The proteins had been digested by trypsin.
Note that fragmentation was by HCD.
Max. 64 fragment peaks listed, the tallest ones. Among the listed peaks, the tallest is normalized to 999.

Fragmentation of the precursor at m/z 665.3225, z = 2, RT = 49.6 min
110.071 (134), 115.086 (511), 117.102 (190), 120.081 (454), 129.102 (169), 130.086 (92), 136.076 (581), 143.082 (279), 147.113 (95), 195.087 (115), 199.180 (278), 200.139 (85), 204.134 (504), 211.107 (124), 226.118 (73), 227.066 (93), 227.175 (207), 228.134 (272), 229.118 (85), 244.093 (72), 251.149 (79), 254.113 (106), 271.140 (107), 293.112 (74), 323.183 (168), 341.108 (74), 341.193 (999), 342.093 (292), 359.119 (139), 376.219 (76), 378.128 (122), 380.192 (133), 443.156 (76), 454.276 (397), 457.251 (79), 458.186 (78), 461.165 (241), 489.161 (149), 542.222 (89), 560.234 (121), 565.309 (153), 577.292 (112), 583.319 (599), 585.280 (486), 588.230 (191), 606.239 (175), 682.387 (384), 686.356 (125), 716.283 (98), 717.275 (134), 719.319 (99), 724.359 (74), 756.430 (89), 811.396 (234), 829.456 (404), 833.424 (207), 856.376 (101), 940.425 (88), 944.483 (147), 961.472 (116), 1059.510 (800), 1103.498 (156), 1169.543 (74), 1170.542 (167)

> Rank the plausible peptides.
  (carb)-VQDDFVEIHGK: high

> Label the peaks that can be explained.
110.071: immonium H
115.086: a1
120.081: immonium F
129.102: y1-H2O
130.086: y1-NH3
143.082: b1
147.113: y1
195.087: internal HG
204.134: y2
211.107: internal VE-H2O
229.118: internal VE
244.093: internal QD
251.149: internal IH
254.113: b2-NH3
271.140: b2
323.183: y3-H2O
341.193: y3
359.119: internal QDD
378.128: internal DDF
380.192: internal EIH
454.276: y4
565.309: y5-H2O
583.319: y5
585.280: y10-H2O++
682.387: y6
829.456: y7
944.483: y8
1059.510: y9
1170.542: y10-NH3

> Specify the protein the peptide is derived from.
Alpha-crystallin A chain (CRYAA, P02489), residues 89 to 99.

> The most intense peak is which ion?
The ion y3 gives the peak at m/z 341.193; it corresponds to the last 3 residues (HGK), charge 1+.

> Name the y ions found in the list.
y1, y2, y3, y4, y5, y6, y7, y8 and y9.